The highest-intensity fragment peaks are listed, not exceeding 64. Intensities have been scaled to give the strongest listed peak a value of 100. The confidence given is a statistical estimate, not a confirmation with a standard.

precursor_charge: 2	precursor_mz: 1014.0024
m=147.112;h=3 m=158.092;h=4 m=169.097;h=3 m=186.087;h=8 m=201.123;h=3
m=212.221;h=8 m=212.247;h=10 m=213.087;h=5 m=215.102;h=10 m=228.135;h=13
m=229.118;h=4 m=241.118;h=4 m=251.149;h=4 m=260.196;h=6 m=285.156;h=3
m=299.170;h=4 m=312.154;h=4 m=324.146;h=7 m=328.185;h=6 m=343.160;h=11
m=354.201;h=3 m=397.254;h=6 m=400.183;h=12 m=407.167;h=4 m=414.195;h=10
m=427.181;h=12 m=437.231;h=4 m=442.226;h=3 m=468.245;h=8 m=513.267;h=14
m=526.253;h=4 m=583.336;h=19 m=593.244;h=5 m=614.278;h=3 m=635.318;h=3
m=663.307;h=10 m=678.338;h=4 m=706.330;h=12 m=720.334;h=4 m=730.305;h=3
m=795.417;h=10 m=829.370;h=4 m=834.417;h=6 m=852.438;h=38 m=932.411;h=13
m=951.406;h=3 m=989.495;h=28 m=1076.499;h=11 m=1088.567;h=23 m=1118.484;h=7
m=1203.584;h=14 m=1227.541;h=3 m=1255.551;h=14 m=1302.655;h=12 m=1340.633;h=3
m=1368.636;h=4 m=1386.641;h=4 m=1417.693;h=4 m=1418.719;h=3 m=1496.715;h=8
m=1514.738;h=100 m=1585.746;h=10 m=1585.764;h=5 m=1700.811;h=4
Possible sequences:
  VDINAPDVDVHGPDWHLK 0.99
Modifications: none
Formula: C91H135N25O28
Calculated monoisotopic mass: 2025.9908 Da
Share of listed intensity explained: 73%
Backbone bonds with an ion: 15 of 17
Protein: Neuroblast differentiation-associated protein AHNAK (AHNAK, Q09666)
Taxon: Homo sapiens
Residues whose order the peaks leave open: V1-D2, P13-D14
What each peak is: 147.112 [y1], 158.092 [internal NA-28], 169.097 [internal AP], 186.087 [internal NA], 201.123 [internal DI-28], 213.087 [internal PD], 215.102 [b2], 228.135 [internal IN], 229.118 [internal DI], 251.149 [internal HL], 260.196 [y2], 299.170 [internal INA], 312.154 [internal PDV], 324.146 [internal WH], 328.185 [b3], 343.160 [internal DIN], 397.254 [y3], 407.167 [internal HGPD], 414.195 [internal DINA], 427.181 [internal PDVD], 437.231 [internal WHL], 442.226 [b4], 513.267 [b5], 526.253 [internal PDVDV], 583.336 [y4], 663.307 [internal PDVDVH], 795.417 [y6], 834.417 [y7-18], 852.438 [y7], 989.495 [y8], 1088.567 [y9], 1203.584 [y10], 1302.655 [y11], 1417.693 [y12], 1496.715 [y13-18], 1514.738 [y13], 1585.764 [y14]

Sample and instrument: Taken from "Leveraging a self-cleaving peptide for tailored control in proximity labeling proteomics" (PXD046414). Sample species: Homo sapiens. The sample: material: cells; extract: streptavidin pull-down of biotinylated proteins. Digestion of the proteins employed trypsin. Measurements were performed with Q Exactive HF as the instrument. The software merged each recognised isotope cluster into one peak at charge 1.